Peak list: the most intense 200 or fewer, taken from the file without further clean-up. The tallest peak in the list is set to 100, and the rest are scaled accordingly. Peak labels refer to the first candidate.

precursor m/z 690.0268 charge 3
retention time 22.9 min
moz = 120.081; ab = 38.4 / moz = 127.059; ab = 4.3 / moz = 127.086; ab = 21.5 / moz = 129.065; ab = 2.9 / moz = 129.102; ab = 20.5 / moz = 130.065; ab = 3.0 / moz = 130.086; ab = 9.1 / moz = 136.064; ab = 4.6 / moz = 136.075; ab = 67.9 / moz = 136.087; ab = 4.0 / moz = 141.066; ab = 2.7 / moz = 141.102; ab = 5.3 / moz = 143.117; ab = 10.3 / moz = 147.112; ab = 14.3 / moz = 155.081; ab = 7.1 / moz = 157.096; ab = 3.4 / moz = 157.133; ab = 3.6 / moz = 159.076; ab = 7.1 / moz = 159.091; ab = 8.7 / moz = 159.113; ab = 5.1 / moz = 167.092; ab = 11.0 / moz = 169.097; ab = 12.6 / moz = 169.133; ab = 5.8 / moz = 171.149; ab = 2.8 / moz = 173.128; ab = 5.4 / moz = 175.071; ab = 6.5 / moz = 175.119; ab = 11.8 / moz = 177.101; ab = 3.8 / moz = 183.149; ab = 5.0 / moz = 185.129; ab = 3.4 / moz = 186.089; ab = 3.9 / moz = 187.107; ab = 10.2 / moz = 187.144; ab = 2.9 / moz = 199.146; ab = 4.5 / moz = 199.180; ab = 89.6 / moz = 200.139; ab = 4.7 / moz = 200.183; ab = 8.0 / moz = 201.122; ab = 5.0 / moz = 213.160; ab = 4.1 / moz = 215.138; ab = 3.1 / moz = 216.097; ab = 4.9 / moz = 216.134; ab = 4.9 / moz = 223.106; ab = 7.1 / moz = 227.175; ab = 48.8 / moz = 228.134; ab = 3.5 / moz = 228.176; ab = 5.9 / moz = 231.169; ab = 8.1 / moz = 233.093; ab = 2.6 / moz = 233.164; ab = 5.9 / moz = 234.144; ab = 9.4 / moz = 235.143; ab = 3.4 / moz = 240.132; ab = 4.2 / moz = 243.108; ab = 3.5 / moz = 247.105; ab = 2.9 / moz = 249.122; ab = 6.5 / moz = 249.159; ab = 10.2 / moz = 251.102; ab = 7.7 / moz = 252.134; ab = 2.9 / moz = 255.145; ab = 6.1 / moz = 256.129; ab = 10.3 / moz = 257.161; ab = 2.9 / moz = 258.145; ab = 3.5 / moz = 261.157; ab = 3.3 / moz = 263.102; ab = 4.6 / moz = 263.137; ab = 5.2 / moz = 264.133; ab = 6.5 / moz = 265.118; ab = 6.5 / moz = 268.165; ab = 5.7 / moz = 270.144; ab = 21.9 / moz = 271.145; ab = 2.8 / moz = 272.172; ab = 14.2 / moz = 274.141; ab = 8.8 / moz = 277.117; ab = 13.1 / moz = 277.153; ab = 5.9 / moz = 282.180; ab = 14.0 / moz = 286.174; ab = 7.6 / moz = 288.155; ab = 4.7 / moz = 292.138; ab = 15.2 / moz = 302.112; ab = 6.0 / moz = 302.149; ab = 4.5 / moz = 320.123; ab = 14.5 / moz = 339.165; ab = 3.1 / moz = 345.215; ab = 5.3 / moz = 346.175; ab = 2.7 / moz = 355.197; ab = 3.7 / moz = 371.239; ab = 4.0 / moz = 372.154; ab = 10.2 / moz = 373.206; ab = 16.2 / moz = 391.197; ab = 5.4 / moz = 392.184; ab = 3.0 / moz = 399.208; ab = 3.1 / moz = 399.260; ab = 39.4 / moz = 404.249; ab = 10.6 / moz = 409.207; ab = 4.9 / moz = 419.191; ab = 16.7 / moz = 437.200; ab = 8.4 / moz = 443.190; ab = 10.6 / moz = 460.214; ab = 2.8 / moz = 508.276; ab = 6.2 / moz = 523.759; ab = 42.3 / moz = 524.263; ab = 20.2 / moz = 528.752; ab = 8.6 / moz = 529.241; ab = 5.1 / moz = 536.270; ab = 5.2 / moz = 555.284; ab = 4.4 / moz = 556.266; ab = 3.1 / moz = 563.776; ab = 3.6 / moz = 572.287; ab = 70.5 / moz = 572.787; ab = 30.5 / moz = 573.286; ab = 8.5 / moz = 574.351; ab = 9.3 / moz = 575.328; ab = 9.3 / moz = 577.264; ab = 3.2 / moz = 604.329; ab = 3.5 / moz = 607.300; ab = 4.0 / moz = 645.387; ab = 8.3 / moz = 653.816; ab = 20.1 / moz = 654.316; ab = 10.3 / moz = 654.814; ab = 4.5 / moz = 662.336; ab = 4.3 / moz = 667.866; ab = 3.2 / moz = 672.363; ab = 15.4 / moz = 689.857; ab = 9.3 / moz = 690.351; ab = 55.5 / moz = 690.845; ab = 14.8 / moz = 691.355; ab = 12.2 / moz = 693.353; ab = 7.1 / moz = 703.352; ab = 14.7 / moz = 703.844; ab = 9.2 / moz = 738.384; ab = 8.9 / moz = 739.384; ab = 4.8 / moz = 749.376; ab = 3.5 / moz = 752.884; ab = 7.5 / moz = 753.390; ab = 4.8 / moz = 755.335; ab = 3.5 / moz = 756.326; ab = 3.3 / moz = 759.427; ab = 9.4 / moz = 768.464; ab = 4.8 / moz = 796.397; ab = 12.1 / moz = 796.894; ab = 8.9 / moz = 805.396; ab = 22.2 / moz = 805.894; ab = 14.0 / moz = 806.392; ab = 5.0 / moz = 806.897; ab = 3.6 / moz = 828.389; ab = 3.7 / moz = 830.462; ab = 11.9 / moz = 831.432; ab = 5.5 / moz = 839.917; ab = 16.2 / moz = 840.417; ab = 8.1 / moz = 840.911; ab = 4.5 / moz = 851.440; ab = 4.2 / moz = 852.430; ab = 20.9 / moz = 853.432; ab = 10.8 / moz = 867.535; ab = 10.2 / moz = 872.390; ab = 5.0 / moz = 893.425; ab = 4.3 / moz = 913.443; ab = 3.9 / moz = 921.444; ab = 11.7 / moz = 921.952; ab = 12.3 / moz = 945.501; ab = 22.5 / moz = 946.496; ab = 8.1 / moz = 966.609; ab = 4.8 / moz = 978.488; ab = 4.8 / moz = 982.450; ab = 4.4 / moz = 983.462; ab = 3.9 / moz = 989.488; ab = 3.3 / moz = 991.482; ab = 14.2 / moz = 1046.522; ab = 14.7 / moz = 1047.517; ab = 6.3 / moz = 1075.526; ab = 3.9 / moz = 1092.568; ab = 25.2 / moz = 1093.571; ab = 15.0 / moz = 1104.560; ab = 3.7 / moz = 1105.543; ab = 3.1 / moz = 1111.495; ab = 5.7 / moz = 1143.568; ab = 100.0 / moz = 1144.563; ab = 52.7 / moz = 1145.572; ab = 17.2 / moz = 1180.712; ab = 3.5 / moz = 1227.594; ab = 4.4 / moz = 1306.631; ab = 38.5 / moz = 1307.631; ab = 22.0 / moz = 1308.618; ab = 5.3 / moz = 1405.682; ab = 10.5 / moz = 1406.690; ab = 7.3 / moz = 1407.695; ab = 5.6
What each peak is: 120.081 -> imm(F) | 136.075 -> imm(Y) | 159.113 -> int(SV-CO) | 169.097 -> int(SV-H2O) | 175.071 -> int(SS) | 175.119 -> y1 | 187.107 -> int(SV) | 199.180 -> a2 | 200.183 -> a2 isotope | 223.106 -> int(YS-CO) | 227.175 -> b2 | 228.176 -> b2 isotope | 233.093 -> int(YS-H2O) | 235.143 -> int(VY-CO) | 249.159 -> int(LY-CO) | 251.102 -> int(YS) | 255.145 -> y2-NH3 | 256.129 -> int(SSV-H2O) | 263.137 -> int(VY) | 268.165 -> int(SVV-H2O) | 272.172 -> y2 | 274.141 -> int(SSV) | 277.153 -> int(LY) | 286.174 -> int(SVV) | 292.138 -> int(PH[Carbamidomethyl]) | 371.239 -> y3 | 373.206 -> int(SSVV) | 437.200 -> int(YSSV) | 523.759 -> y8^2+ | 524.263 -> y8^2+ isotope | 563.776 -> y9-NH3^2+ | 572.287 -> y9^2+ | 572.787 -> y9^2+ isotope | 573.286 -> y9^2+ 2nd isotope | 575.328 -> y5 | 653.816 -> y10^2+ | 654.316 -> y10^2+ isotope | 654.814 -> y10^2+ 2nd isotope | 703.352 -> y11^2+ | 738.384 -> y6 | 739.384 -> y6 isotope | 752.884 -> y12^2+ | 753.390 -> y12^2+ isotope | 796.397 -> y13^2+ | 796.894 -> y13^2+ isotope | 839.917 -> y14^2+ | 840.417 -> y14^2+ isotope | 840.911 -> y14^2+ 2nd isotope | 852.430 -> y7 | 853.432 -> y7 isotope | 921.444 -> y15^2+ | 921.952 -> y15^2+ isotope | 1046.522 -> y8 | 1047.517 -> y8 isotope | 1143.568 -> y9 | 1144.563 -> y9 isotope | 1145.572 -> y9 2nd isotope | 1306.631 -> y10 | 1307.631 -> y10 isotope | 1405.682 -> y11 | 1406.690 -> y11 isotope | 1407.695 -> y11 2nd isotope
Top hit: ILYSSVVYPH[Carbamidomethyl]NYGFVPR (90%)
Theoretical neutral mass: 2067.0578 Da
Precursor mass error: +0.4 ppm
Intensity explained: 54%
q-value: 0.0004
Measured neutral mass: 2067.059 Da
Order taken from the database: G13-F14

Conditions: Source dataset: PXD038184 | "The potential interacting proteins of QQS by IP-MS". Taxon: Arabidopsis thaliana. Conditions of this sample: material: anthers; time: flower stage 12-15; extract: immunoprecipitate. The digest was prepared with trypsin. Precursors were fragmented using HCD; instrument: LTQ.